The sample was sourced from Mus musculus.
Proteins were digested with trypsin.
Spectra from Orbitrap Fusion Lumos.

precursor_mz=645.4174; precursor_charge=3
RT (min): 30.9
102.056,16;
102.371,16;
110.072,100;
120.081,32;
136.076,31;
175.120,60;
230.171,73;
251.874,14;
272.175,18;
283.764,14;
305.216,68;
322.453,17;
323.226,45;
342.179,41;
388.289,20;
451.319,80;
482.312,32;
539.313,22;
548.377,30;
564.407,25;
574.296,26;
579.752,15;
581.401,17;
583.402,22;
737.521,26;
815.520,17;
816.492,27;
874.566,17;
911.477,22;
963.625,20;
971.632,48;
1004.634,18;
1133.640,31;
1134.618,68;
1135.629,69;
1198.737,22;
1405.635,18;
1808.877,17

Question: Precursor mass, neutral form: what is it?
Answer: The neutral mass is 1933.230 Da, from (m/z − 1.00728) × 3.

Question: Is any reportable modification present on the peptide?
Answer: Modified: yes (a TMTpro tag on the N-terminus, a TMTpro tag on K1 and a TMTpro tag on K9).

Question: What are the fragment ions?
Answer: 451.32 (y1 +K(tmtpro)); 564.41 (y2 +L); 874.57 (y5 +PVN); 971.63 (y6 +P); 737.52 (b1 +(tmtpro)-K(tmtpro)); 963.63 (b3 +PE); 482.31 (b3²⁺); 102.06 (immonium E); 305.22 (whole tag)

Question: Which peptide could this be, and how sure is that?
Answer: (tmtpro)-K(tmtpro)PEPPVNLK(tmtpro)
Reliability: 99%

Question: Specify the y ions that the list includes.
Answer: y1, y2, y5 and y6.

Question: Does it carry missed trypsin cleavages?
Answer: Count: 0.